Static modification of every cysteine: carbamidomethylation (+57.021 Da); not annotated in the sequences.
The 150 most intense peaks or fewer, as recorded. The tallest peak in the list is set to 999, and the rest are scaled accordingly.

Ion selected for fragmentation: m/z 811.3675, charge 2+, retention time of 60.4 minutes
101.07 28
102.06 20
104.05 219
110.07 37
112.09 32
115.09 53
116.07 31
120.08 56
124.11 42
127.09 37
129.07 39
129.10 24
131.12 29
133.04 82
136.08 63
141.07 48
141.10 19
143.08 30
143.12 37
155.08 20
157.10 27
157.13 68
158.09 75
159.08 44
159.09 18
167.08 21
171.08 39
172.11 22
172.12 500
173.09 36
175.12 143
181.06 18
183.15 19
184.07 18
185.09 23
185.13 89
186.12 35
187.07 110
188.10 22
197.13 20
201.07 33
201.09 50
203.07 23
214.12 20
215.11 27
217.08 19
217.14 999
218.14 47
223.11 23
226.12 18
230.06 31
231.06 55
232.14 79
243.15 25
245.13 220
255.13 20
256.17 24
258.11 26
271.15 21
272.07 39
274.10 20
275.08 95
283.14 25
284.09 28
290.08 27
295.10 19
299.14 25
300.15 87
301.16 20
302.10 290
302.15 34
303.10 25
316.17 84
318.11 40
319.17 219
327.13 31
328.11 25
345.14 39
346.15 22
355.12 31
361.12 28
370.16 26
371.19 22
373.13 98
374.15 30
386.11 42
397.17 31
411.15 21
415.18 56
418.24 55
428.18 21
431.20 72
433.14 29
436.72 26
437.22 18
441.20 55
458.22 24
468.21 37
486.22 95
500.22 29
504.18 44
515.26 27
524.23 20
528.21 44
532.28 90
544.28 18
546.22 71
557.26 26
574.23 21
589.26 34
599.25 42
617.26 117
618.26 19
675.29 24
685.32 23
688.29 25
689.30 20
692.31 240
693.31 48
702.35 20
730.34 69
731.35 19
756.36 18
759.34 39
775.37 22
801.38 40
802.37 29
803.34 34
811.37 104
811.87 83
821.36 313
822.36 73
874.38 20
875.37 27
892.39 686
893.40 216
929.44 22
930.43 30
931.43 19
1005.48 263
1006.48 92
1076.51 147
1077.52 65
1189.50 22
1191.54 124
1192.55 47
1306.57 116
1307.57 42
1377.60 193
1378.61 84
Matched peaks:
175.12  y1+
232.14  y2+
319.17  y3+
418.24  y4+
532.28  y5+
692.31  y6+
821.36  y7+
892.39  y8+
1005.48  y9+
1076.51  y10+
1191.54  y11+
1306.57  y12+
1377.60  y13+
245.13  b2+
316.17  b3+
431.20  b4+
546.22  b5+
617.26  b6+
730.34  b7+
801.38  b8+
930.43  b9+
158.09  y1-NH3+
215.11  y2-NH3+
301.16  y3-H2O+
302.15  y3-NH3+
515.26  y5-NH3+
675.29  y6-NH3+
803.34  y7-H2O+
874.38  y8-H2O+
875.37  y8-NH3+
528.21  b5-H2O+
599.25  b6-H2O+
217.14  a2+
589.26  a6+
702.35  a7+
802.37  parent-H2O++
811.37  parent++
157.13  IA-CO internal
159.08  AD-CO internal
173.09  AE-CO internal
185.13  IA internal
186.12  NV-CO internal
187.07  AD internal
201.09  AE internal
203.07  DD-CO internal
214.12  NV internal
231.06  DD internal
256.17  ALA internal
272.07  EC-H2O internal
275.08  CN internal
290.08  EC internal
300.15  IAD internal
302.10  ADD internal
361.12  AEC internal
371.19  DALA internal
373.13  ADDA internal
374.15  CNV internal
415.18  IADD internal
102.06  immonium E
104.05  immonium M
112.09  immonium R-NH3
133.04  immonium C(cam)
218.14  a2+ M+1
303.10  ADD internal M+1
618.26  b6+ M+1
693.31  y6+ M+1
731.35  b7+ M+1
811.87  parent++ M+1
822.36  y7+ M+1
893.40  y8+ M+1
931.43  b9+ M+1
1006.48  y9+ M+1
1077.52  y10+ M+1
1192.55  y11+ M+1
1307.57  y12+ M+1
1378.61  y13+ M+1
Potential peptides: {"MIADDALAECNVSGR": "very high, 99%"}
Modified residues: only the fixed ones
Chemical formula: C64H108N20O25S2
Mass error: -1.9 ppm
Observed mass: 1620.720 Da
Order not shown by the fragments: M1-I2

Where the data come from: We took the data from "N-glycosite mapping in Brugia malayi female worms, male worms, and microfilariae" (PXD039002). Organism(s): Brugia malayi. Sample conditions: material: microfilariae; time: microfilariae; treatment: PNGase F deglycosylation in 18O water; extract: total tryptic peptides (no enrichment). The proteins were cleaved with trypsin. Instrument = Q Exactive; fragmentation = HCD.